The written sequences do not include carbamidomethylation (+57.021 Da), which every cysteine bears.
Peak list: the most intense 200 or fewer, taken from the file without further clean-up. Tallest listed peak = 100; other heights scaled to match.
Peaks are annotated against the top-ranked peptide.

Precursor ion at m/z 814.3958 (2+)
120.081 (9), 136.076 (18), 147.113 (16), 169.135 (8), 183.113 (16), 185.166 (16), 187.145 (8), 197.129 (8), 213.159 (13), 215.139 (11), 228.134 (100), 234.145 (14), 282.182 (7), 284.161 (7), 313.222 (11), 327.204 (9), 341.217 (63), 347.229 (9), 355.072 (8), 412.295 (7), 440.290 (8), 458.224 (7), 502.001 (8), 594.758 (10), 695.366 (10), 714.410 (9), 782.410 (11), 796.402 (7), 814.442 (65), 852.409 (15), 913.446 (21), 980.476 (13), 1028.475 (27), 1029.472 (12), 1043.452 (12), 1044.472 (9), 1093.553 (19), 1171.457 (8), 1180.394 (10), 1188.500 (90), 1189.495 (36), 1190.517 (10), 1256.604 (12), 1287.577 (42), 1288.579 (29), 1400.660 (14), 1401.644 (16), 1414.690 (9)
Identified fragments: b3 = 228.13 | y10 = 1188.50 | b4 = 341.22 | y11 = 1287.58 | y10 isotope = 1189.50 | y11 isotope = 1288.58 | y9 = 1028.48 | y8 = 913.45 | y1 = 147.11 | internal VL-CO = 185.17 | y2 = 234.15 | y12 = 1400.66 | internal VL = 213.16 | y9 isotope = 1029.47 | y7 = 782.41 | a4 = 313.22 | y6 = 695.37 | y10++ = 594.76 | imm(F) = 120.08 | y3 = 347.23 | b5 = 440.29 | a5 = 412.30
Potential peptides:
1) GAVLVCDMSSNFLSK: 99%
Modified residues: only the fixed ones | Molecular formula: C69H114N18O23S2 | From protein: Phosphoserine aminotransferase (PSAT1, Q9Y617) | Residues: 170-184 | Protein's organism: Homo sapiens | Neutral mass: 1626.777 Da | Order taken from the database: G1-V3, S10-F12

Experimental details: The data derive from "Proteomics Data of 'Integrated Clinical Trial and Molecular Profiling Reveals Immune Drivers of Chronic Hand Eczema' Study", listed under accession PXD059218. The analysed material came from Homo sapiens. Enzyme: trypsin. Acquisition details: instrument Orbitrap Exploris 480, fragmentation HCD.